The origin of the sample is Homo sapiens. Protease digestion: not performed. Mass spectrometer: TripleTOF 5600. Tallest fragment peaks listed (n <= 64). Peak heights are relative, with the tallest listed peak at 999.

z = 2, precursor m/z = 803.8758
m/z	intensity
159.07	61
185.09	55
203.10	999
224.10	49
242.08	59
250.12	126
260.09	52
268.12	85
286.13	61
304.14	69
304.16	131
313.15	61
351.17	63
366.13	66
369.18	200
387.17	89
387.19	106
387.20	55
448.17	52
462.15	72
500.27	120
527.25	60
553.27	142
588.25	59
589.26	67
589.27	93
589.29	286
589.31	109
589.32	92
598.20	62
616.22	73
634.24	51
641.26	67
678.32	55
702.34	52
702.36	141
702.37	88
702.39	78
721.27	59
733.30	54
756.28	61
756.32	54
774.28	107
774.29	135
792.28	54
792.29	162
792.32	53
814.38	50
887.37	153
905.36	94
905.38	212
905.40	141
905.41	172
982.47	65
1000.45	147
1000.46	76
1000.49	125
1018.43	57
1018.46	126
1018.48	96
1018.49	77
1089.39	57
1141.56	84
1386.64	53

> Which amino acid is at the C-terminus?
Serine, S.

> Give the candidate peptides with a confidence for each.
DSGSDTASAIIPSTTPS [99%]

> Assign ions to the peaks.
185.09 (y2-H2O); 203.10 (y2); 242.08 (b3-H2O); 260.09 (b3); 304.16 (y3); 387.19 (y4-H2O); 462.15 (b5); 589.29 (y6); 616.22 (b7-H2O); 634.24 (b7); 702.37 (y7); 721.27 (b8); 774.29 (b9-H2O); 792.29 (b9); 887.37 (b10-H2O); 905.38 (b10); 1000.46 (b11-H2O); 1018.46 (b11); 1386.64 (b15-H2O)

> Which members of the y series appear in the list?
y2, y3, y6 and y7.

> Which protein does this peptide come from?
Rab11 family-interacting protein 1 (RAB11FIP1, Q6WKZ4), residues 183 to 199.

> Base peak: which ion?
Identity of m/z 203.10: y2 - the last 2 residues (PS), charge 1+.